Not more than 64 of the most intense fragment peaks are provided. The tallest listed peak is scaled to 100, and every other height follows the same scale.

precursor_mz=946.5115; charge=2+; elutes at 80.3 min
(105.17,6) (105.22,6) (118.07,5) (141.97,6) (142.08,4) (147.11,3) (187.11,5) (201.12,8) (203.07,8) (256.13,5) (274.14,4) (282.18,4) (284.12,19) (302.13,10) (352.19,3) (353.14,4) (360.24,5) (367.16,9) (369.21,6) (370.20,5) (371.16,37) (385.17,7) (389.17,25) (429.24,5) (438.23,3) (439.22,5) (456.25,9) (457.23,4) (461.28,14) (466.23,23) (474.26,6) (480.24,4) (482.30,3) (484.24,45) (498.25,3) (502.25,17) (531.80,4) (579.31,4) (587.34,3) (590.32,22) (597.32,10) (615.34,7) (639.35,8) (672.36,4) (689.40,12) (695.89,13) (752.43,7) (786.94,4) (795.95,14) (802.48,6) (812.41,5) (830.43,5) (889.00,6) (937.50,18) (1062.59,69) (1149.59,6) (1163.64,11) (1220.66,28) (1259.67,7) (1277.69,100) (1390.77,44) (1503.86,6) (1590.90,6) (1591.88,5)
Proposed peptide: DSVSLLGGTPYLVETGRK 99%
Formula: C83H138N22O28 | Calculated mass: 1891.0051 Da | Cleavages seen: 15 of 17 | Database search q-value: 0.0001 | Protein: Peroxidase (AXG93_4510s1230, A0A176WDZ9) | Observed mass: 1891.008 Da
Peak identities: y12+ = 1277.69, y9+ = 1062.59, b5-H2O+ = 484.24, y13+ = 1390.77, b4-H2O+ = 371.16, y11+ = 1220.66, b4+ = 389.17, y5+ = 590.32, b3-H2O+ = 284.12, parent-H2O++ = 937.50, b5+ = 502.25, y15++ = 795.95, y4+ = 461.28, y13++ = 695.89, y6+ = 689.40, y10+ = 1163.64, b3+ = 302.13, b6-H2O+ = 597.32, b2+ = 203.07, int(SL) = 201.12, y12++ = 639.35, y14++ = 752.43, b6+ = 615.34, y12-H2O+ = 1259.67, y14+ = 1503.86, y15+ = 1590.90, a5+ = 474.26, y7+ = 802.48, y17++ = 889.00, y3+ = 360.24, b9-H2O+ = 812.41, b9+ = 830.43, int(GTP) = 256.13, int(SV) = 187.11, y9++ = 531.80, b7+ = 672.36, y15-H2O++ = 786.94, a3+ = 274.14, y1+ = 147.11, a6+ = 587.34

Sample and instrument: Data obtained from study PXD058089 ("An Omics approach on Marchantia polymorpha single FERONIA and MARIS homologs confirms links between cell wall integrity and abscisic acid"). Sampled organism(s): Marchantia polymorpha. Conditions of this sample: run type: fraction series; material: thallus with rhizoids; pooled conditions: Tak-1, Tak-2, Mpfer-1, Mpmri-1; extract: strong cation exchange fractionation; fraction: SCX fraction 7. The proteins underwent trypsin digestion. Instrument used: Q Exactive Plus. Fragmentation used: HCD.